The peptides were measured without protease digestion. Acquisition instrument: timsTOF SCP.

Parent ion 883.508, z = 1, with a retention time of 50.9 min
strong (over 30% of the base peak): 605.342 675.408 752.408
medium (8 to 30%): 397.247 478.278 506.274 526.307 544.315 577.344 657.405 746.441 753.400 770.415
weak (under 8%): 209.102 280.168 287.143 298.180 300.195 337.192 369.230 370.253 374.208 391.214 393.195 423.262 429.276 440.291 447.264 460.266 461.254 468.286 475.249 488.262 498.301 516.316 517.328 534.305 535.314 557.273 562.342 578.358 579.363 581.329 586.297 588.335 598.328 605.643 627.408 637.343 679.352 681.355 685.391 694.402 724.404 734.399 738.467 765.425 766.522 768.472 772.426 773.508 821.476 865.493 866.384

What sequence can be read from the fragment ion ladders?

The precursor appears at m/z 883.508 with charge 1+; its neutral mass is 882.501 Da.

Start at 19.018 (water plus a proton) and follow the y series from the C-terminus:
y 578.358: +559.340 = a gap that this step does not resolve
y 675.408: +97.050 = P
y 746.441: +71.033 = A
How far from the last y ion to MH+? 137.07 = H

Stepping through the b ions from the N-terminus, beginning from a proton (1.007):
b2 209.102: +208.095 = maybe A + H; order not shown
b4 393.195: +184.093 = maybe P + S; order not shown
b5 506.274: +113.079 = L/I
b6 605.342: +99.068 = V
b7 752.408: +147.066 = F
End of the b ladder to MH+ - H2O: 113.09 = L/I

b 393.195 plus y 578.358 differs from the neutral mass plus two protons by 87.04 = S

matched_peptide = HAPSIVFI; calculated_mass = 882.496 Da. The steps do not tell L from I, so the letters chosen there are not shown by the ladders.

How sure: firm
Annotated peaks: 209.102: b2, 280.168: PSI-H2O internal, 298.180: PSI internal, 300.195: SIV internal, 393.195: b4, 397.247: PSIV internal, 447.264: SIVF internal, 478.278: a5, 488.262: b5-H2O, 506.274: b5, 544.315: PSIVF internal, 577.344: a6, 578.358: y5, 605.342: b6, 657.405: y6-H2O, 675.408: y6, 734.399: b7-H2O, 746.441: y7, 752.408: b7, 753.400: b7 iso1, 865.493: precursor-H2O